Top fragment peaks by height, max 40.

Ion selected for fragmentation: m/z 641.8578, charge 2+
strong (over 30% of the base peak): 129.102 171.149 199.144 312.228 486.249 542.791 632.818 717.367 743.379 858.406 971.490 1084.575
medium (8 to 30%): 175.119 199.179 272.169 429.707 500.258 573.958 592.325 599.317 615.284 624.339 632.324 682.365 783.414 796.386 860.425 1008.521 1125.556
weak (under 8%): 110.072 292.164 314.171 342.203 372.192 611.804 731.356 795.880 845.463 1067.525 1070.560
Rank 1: VVIIDKDNNPR
Est. probability: 0.99
Elemental formula: C55H95N17O18
Precursor error: -2.4 ppm
Backbone bonds with an ion: 9 of 10
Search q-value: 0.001
Protein: Large ribosomal subunit protein uL14 (rplN, B2UMS9)
Protein's organism: Akkermansia muciniphila
Residues whose order the peaks leave open: none
Identified fragments: 171.149 = a2, 175.119 = y1, 199.144 = b2, 272.169 = y2, 312.228 = b3, 342.203 = internal-IID, 372.192 = y6++, 429.707 = y7++, 486.249 = y8++, 500.258 = y4, 542.791 = y9++, 592.325 = y10++, 615.284 = y5, 743.379 = y6, 858.406 = y7, 971.490 = y8, 1084.575 = y9

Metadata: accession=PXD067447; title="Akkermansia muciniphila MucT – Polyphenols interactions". The biological source of the sample is Akkermansia muciniphila ATCC BAA-835. Experimental condition: strain: MucT (ATCC BAA-835); material: cells; medium: basal medium; treatment: vehicle control; time: 12 h. Protease: trypsin. Setup: Orbitrap Exploris 480, HCD.